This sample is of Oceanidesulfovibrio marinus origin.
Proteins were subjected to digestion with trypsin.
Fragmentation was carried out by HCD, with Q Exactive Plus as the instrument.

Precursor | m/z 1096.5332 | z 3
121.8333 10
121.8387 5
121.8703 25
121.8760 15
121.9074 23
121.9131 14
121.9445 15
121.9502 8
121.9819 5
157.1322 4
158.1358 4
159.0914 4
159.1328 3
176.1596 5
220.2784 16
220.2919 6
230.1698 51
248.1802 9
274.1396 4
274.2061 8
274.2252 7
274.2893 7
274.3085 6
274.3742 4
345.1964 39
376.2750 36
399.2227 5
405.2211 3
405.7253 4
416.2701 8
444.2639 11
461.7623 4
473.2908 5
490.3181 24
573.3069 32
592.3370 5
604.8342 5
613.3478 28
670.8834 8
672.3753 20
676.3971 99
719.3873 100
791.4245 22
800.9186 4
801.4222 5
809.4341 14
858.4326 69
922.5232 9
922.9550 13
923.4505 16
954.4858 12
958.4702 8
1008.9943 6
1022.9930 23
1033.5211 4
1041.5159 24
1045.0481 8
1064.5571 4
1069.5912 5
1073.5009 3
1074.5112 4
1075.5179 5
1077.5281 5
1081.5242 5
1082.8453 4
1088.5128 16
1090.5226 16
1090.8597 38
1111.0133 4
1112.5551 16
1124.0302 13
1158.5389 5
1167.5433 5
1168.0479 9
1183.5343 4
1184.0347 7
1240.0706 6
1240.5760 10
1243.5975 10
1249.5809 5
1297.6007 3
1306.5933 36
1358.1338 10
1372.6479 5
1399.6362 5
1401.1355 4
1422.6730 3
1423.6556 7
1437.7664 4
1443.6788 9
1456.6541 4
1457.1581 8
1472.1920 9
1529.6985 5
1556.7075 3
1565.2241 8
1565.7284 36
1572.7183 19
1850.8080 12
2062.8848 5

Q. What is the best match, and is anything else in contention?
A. (tmt)-DVEVHLFRPDYDEAEMASYDWNK(tmt) - 99%

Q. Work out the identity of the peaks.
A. [(376.2750, "y1"), (490.3181, "y2"), (676.3971, "y3"), (791.4245, "y4"), (954.4858, "y5"), (1041.5159, "y6"), (1112.5551, "y7"), (1243.5975, "y8"), (1372.6479, "y9"), (1443.6788, "y10"), (1572.7183, "y11"), (1850.8080, "y13"), (2062.8848, "y15"), (1183.5343, "y17++"), (1240.0706, "y18++"), (1358.1338, "y20++"), (1472.1920, "y22++"), (345.1964, "b1"), (444.2639, "b2"), (573.3069, "b3"), (672.3753, "b4"), (809.4341, "b5"), (405.2211, "b5++"), (922.5232, "b6"), (461.7623, "b6++"), (1069.5912, "b7"), (613.3478, "b8++"), (1437.7664, "b10"), (719.3873, "b10++"), (800.9186, "b11++"), (858.4326, "b12++"), (922.9550, "b13++"), (958.4702, "b14++"), (1022.9930, "b15++"), (1088.5128, "b16++"), (1124.0302, "b17++"), (1167.5433, "b18++"), (1306.5933, "b20++"), (1399.6362, "b21++"), (1456.6541, "b22++"), (473.2908, "y2-NH3"), (604.8342, "b8-NH3++"), (1158.5389, "b18-H2O++"), (1240.5760, "b19-NH3++"), (416.2701, "a2"), (1090.5226, "precursor-H2O+++"), (1090.8597, "precursor-NH3+++"), (159.0914, "imm. W"), (230.1698, "tag ion"), (801.4222, "b11++ isotope"), (923.4505, "b13++ isotope"), (1168.0479, "b18++ isotope"), (1184.0347, "y17++ isotope"), (1457.1581, "b22++ isotope")]

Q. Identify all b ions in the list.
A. b1, b2, b3, b4, b5, b6, b7, b8, b10, b11, b12, b13, b14, b15, b16, b17, b18, b20, b21 and b22.

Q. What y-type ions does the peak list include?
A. y1, y2, y3, y4, y5, y6, y7, y8, y9, y10, y11, y13, y15, y17, y18, y20 and y22.

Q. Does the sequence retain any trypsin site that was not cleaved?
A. No, none.